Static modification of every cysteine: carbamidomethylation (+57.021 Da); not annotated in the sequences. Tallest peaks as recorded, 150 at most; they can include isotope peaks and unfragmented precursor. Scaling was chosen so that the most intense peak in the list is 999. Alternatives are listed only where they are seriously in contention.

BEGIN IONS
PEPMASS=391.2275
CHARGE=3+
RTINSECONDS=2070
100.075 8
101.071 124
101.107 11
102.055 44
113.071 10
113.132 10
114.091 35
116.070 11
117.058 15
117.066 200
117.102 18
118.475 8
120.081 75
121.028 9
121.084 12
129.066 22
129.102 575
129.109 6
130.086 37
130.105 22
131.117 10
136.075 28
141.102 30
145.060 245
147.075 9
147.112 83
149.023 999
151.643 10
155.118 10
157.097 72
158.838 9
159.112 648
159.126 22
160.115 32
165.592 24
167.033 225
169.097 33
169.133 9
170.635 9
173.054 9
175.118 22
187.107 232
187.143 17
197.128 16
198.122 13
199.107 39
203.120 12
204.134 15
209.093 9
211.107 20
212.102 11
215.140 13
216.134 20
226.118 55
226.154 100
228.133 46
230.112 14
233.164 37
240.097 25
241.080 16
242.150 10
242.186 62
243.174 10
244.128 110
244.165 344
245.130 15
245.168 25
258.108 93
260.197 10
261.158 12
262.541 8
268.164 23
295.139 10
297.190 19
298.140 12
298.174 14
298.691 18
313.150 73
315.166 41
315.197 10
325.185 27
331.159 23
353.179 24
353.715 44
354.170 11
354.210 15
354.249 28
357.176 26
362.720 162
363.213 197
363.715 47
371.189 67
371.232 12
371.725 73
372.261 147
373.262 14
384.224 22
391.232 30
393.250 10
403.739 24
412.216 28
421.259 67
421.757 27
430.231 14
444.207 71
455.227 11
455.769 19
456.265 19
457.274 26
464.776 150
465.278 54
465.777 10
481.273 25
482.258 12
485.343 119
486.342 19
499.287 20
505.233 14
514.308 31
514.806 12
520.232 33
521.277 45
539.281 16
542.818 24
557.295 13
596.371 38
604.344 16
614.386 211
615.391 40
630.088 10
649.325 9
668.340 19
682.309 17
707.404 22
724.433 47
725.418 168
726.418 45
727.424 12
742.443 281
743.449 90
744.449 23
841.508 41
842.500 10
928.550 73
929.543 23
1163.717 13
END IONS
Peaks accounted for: 147.112: y1 | 244.165: y2 | 372.261: y3 | 485.343: y4 | 243.174: y4++ | 614.386: y5 | 742.443: y6 | 371.725: y6++ | 841.508: y7 | 421.259: y7++ | 928.550: y8 | 464.776: y8++ | 514.308: y9++ | 542.818: y10++ | 145.060: b2 | 244.128: b3 | 331.159: b4 | 430.231: b5 | 129.102: y1-H2O | 130.086: y1-NH3 | 226.154: y2-H2O | 354.249: y3-H2O | 596.371: y5-H2O | 298.691: y5-H2O++ | 724.433: y6-H2O | 725.418: y6-NH3 | 362.720: y6-H2O++ | 363.213: y6-NH3++ | 455.769: y8-H2O++ | 226.118: b3-H2O | 313.150: b4-H2O | 412.216: b5-H2O | 117.066: a2 | 216.134: a3 | 157.097: internal GV | 159.112: internal VS-CO | 169.097: internal VS-H2O | 187.107: internal VS | 228.133: internal VQ | 230.112: internal QE-CO | 240.097: internal QE-H2O | 242.186: internal IK | 258.108: internal QE | 315.166: internal SVQ | 353.179: internal QEI-H2O | 357.176: internal VQE | 371.189: internal QEI | 444.207: internal SVQE | 499.287: internal QEIK | 101.071: immonium Q | 101.107: immonium K | 102.055: immonium E | 130.105: y1-H2O 13C | 160.115: internal VS-CO 13C | 245.130: b3 13C | 245.168: y2 13C | 363.715: y6-NH3++ 13C | 373.262: y3 13C | 421.757: y7++ 13C | 465.278: y8++ 13C | 465.777: y8++ 13C2 | 486.342: y4 13C | 514.806: y9++ 13C | 615.391: y5 13C | 726.418: y6-NH3 13C | 727.424: y6-NH3 13C2 | 743.449: y6 13C | 744.449: y6 13C2
Best hit: SGVSVQEIKPK
Match confidence: 0.99
Modified residues: none
Bonds covered: 10 of 10
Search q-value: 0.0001
Species: Marchantia polymorpha
Stretches of unproven order: none

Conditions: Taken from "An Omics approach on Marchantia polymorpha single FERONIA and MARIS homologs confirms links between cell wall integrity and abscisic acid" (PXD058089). Organism: Marchantia polymorpha. Conditions of this sample: run type: fraction series; material: thallus with rhizoids; pooled conditions: Tak-1, Tak-2, Mpfer-1, Mpmri-1; extract: strong cation exchange fractionation; fraction: SCX fraction 7. Proteolysis: trypsin. Acquired on Q Exactive Plus with HCD.